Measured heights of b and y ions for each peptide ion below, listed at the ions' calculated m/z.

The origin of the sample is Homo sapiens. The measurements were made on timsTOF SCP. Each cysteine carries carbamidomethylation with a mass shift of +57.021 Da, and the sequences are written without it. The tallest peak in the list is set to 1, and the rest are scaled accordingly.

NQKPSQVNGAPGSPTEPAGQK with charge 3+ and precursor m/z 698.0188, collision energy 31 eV
1) 534.770 1.00 y11^2
2) 414.217 0.84 y8^2
3) 827.426 0.74 y8
4) 598.799 0.62 y13^2
5) 570.288 0.58 y12^2
6) 782.416 0.53 b7
7) 457.733 0.51 y9^2
8) 500.283 0.47 y5
9) 371.204 0.47 b3
10) 342.177 0.46 b6^2
11) 477.244 0.46 b9^2
12) 468.257 0.44 b4
13) 971.479 0.44 y10
14) 512.762 0.43 b10^2
15) 629.325 0.43 y6
16) 589.799 0.41 b12^2
17) 812.900 0.37 y17^2
18) 448.733 0.36 b8^2
19) 732.365 0.35 b15^2
20) 561.289 0.33 b11^2
21) 555.289 0.28 b5
22) 925.474 0.28 y19^2
23) 1068.532 0.25 y11
24) 1024.517 0.24 b10
25) 683.347 0.23 b6
26) 1139.569 0.22 y12
27) 403.230 0.21 y4
28) 914.458 0.17 y9
29) 1196.591 0.13 y13
30) 896.458 0.04 b8

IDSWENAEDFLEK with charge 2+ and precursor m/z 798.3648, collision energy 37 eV
1) 780.377 1.00 y6
2) 389.239 0.79 y3
3) 316.150 0.78 b3
4) 502.230 0.66 b4
5) 276.155 0.62 y2
6) 631.272 0.62 b5
7) 1094.500 0.47 y9
8) 816.352 0.46 b7
9) 536.308 0.45 y4
10) 965.457 0.41 y8
11) 1207.490 0.40 b10
12) 851.415 0.37 y7
13) 1060.422 0.36 b9
14) 1482.638 0.31 y12
15) 651.335 0.18 y5
16) 745.315 0.12 b6

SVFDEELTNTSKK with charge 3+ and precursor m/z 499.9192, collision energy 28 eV
1) 525.277 1.00 y9^2
2) 656.325 0.66 y11^2
3) 463.287 0.63 y4
4) 920.505 0.55 y8
5) 577.330 0.50 y5
6) 578.246 0.50 b5
7) 334.176 0.47 b3
8) 678.378 0.37 y6
9) 1049.547 0.37 y9
10) 791.462 0.36 y7
11) 582.791 0.35 y10^2
12) 396.235 0.31 y7^2
13) 707.288 0.28 b6
14) 1164.574 0.14 y10